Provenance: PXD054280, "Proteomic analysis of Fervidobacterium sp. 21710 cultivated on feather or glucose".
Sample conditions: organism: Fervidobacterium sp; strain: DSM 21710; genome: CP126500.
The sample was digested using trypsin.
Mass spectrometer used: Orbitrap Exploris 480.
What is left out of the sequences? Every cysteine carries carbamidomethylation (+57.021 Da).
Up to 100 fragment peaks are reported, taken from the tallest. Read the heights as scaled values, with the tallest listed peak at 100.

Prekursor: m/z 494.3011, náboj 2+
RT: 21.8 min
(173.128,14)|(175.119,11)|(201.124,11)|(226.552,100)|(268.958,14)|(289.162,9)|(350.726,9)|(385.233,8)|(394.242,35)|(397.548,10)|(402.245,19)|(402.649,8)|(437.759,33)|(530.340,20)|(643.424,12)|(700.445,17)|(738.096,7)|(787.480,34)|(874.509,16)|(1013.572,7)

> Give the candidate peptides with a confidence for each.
{"LSSGLKINR": "99%"}

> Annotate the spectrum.
y1+ 175.119 | y2+ 289.162 | y3+ 402.245 | y4+ 530.340 | y5+ 643.424 | y6+ 700.445 | y6++ 350.726 | y7+ 787.480 | y7++ 394.242 | y8+ 874.509 | y8++ 437.759 | b2+ 201.124 | y7-H2O++ 385.233 | a2+ 173.128